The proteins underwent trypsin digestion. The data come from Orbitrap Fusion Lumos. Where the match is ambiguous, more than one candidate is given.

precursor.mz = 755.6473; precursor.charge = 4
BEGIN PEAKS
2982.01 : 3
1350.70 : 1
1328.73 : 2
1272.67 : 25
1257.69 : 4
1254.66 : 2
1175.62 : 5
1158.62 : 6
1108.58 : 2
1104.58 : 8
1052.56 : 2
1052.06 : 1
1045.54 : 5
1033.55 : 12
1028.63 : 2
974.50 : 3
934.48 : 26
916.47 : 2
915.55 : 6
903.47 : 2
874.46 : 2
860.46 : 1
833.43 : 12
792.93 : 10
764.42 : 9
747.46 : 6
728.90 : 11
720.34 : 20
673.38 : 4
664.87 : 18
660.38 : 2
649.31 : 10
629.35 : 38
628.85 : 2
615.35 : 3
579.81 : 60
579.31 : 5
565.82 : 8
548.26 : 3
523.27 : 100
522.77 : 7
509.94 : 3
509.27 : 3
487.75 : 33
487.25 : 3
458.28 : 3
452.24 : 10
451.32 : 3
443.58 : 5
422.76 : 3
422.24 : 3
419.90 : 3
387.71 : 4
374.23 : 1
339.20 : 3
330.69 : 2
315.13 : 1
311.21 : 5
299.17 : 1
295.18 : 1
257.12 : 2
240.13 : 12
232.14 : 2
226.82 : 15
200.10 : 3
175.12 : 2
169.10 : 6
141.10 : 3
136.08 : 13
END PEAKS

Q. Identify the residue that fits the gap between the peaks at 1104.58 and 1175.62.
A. The two peaks differ by 71.04; this matches alanine (A), residue mass 71.04.

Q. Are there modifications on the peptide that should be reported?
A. Yes. Present: a TMTpro tag on the N-terminus.

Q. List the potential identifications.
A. (tmtpro)-FHANEAAIVAQAGYPAAVTIATNMAGR
Confidence in the match: 0.99
Next best: none found

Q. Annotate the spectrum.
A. 175.12: y1; 232.14: y2; 548.26: y5; 649.31: y6; 720.34: y7; 833.43: y8; 934.48: y9; 1033.55: y10; 1104.58: y11; 1175.62: y12; 1272.67: y13; 295.18: b2 2+; 660.38: b3; 330.69: b3 2+; 387.71: b4 2+; 903.47: b5; 452.24: b5 2+; 974.50: b6; 487.75: b6 2+; 1045.54: b7; 523.27: b7 2+; 1158.62: b8; 579.81: b8 2+; 1257.69: b9; 629.35: b9 2+; 1328.73: b10; 664.87: b10 2+; 728.90: b11 2+; 764.42: b12 2+; 792.93: b13 2+; 874.46: b14 2+; 916.47: y9-H2O; 579.31: y12-H2O 2+; 1254.66: y13-H2O; 1350.70: b24-NH3 2+; 141.10: internal-PA-CO; 169.10: internal-PA; 200.10: internal-AQ; 240.13: internal-PAA; 257.12: internal-QAG; 299.17: internal-VAQ; 315.13: internal-ANE; 339.20: internal-PAAV; 136.08: imm(Y)